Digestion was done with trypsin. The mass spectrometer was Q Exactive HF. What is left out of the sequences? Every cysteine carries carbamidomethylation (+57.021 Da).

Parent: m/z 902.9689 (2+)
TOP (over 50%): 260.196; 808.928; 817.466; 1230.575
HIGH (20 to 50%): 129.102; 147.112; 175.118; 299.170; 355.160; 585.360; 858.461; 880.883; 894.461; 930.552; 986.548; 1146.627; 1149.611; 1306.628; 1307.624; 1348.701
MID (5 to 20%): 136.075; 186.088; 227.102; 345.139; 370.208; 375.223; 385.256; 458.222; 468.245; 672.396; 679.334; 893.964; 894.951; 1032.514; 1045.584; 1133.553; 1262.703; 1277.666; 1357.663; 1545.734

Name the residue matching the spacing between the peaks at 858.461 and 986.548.
The gap equals 128.087 and corresponds to lysine (K), which has a residue mass of 128.095.

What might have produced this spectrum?
STPEQLYKGESPLDLK (0.99)

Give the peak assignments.
147.112 (y1), 260.196 (y2), 375.223 (y3), 585.360 (y5), 672.396 (y6), 858.461 (y8), 986.548 (y9), 1149.611 (y10), 1262.703 (y11), 808.928 (y14^2), 1133.553 (b10), 1545.734 (b14), 129.102 (y1-18), 893.964 (precursor-18^2), 894.461 (precursor-17^2), 227.102 (PE internal), 355.160 (PEQ internal), 468.245 (PEQL internal), 136.075 (Y immonium)

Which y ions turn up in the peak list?
y1, y2, y3, y5, y6, y8, y9, y10, y11 and y14.

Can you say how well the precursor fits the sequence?
Theoretical m/z 902.9700; mass error -1.2 ppm.